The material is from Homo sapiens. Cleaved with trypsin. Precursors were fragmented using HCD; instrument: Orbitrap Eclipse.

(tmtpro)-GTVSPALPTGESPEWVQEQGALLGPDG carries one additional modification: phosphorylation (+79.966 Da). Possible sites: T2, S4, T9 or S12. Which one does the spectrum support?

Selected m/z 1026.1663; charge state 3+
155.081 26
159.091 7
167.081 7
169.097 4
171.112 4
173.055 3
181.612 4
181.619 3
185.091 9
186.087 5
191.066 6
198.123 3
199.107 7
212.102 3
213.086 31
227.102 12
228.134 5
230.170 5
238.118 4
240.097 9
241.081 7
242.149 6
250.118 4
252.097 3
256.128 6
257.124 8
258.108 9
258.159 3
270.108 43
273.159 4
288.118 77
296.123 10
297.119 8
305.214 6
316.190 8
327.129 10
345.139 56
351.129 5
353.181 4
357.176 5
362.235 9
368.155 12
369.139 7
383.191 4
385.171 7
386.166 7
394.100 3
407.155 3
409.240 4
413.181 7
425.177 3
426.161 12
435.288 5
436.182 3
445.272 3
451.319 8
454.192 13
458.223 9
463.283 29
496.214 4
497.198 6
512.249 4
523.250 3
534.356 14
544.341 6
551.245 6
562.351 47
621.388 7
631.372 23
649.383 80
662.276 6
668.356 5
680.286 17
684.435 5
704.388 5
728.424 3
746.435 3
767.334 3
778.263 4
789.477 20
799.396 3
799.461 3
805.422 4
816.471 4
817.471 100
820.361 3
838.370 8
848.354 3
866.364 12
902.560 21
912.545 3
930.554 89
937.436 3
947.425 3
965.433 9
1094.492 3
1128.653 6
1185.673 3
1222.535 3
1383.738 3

The modification is on S12: (tmtpro)-GTVSPALPTGES(ph)PEWVQEQGALLGPDG. b_9+ at 1128.653 and b_10+ at 1185.673 will fit S12 but will not fit T9. ion(s): b_4+ at 649.383, b_6+ at 817.471 and b_7+ at 930.554 | fits: S12 | does not fit: S4. Localization to S12 is in line with b_4+ at 649.383, b_6+ at 817.471 and b_7+ at 930.554; localization to T2 is not.

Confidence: secure
Peak assignments:
internal-GP: 155.081
W immonium: 159.091
internal-SP-H2O: 167.081
internal-PA: 169.097
internal-LG: 171.112
y_2-H2O+: 173.055
internal-SP: 185.091
internal-QG: 186.087
y_2+: 191.066
internal-PT: 199.107
internal-PD: 213.086
internal-PE: 227.102
internal-VQ: 228.134
internal-SPA-H2O: 238.118
internal-QE-H2O: 240.097
internal-GAL: 242.149
internal-SPA: 256.128
internal-QGA: 257.124
internal-QE: 258.108
y_3-H2O+: 270.108
y_3+: 288.118
whole tag: 305.214
y_4-H2O+: 327.129
y_4+: 345.139
internal-VQE: 357.176
b_1+: 362.235
internal-QEQ-H2O: 368.155
internal-LGPD: 383.191
internal-PTGE: 385.171
internal-QEQ: 386.166
internal-ES(ph)P: 394.100
internal-PEW: 413.181
a_2+: 435.288
b_2-H2O+: 445.272
y_5+: 458.223
b_2+: 463.283
internal-PEWV: 512.249
a_3+: 534.356
b_3-H2O+: 544.341
b_3+: 562.351
a_4+: 621.388
b_4-H2O+: 631.372
b_4+: 649.383
b_5-H2O+: 728.424
b_5+: 746.435
a_6+: 789.477
b_6-H2O+: 799.461
b_6+: 817.471
a_7+: 902.560
b_7-H2O+: 912.545
b_7+: 930.554
b_9+: 1128.653
b_10+: 1185.673
b_12-H3PO4+: 1383.738